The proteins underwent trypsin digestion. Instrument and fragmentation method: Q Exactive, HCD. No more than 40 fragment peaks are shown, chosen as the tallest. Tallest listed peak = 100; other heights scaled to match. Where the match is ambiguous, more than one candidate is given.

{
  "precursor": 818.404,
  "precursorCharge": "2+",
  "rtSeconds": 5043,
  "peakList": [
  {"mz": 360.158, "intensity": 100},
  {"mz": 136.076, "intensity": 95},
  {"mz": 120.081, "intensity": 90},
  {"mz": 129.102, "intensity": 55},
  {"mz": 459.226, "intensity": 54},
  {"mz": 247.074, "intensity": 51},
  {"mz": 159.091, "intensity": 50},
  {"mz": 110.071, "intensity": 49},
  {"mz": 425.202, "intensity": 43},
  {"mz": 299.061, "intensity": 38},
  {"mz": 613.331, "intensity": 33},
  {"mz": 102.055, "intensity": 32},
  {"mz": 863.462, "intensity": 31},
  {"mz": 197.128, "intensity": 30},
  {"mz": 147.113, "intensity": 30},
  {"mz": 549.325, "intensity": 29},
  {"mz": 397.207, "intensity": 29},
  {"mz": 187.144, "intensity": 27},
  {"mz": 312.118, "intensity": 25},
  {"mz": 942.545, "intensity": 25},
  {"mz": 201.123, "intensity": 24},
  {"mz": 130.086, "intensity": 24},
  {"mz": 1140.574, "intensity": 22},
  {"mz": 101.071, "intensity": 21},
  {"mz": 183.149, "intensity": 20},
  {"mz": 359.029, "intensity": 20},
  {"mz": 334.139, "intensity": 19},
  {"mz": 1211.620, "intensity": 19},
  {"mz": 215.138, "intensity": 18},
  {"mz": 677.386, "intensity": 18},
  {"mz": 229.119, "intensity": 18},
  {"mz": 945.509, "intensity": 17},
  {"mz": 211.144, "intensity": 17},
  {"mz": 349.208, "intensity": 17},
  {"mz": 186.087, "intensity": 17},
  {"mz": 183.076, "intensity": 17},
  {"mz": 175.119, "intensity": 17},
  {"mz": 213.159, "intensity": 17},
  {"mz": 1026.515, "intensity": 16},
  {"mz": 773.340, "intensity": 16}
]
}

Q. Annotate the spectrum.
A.
- 147.113: y1 +K
- 349.208: y3 +TT
- 549.325: y5 +SL
- 677.386: y6 +Q
- 863.462: y7 +W
- 1026.515: y8 +Y
- 1140.574: y9 +N
- 1211.620: y10 +A
- 183.076: b2 +[-17.0265]-QA
- 312.118: b3 +E
- 425.202: b4 +I
- 773.340: b7 +ANY
- 129.102: y1-H2O
- 130.086: y1-NH3
- 397.207: a4
- 101.071: imm(Q)
- 102.055: imm(E)
- 136.076: imm(Y)
- 159.091: imm(W)

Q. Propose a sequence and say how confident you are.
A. [-17.0265]-QAEIANYWQSLTTK, probability 99%

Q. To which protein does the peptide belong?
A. Spectrin alpha chain (alpha-Spec, P13395), residues 339 to 352.

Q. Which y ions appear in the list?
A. y1, y3, y5, y6, y7, y8, y9 and y10.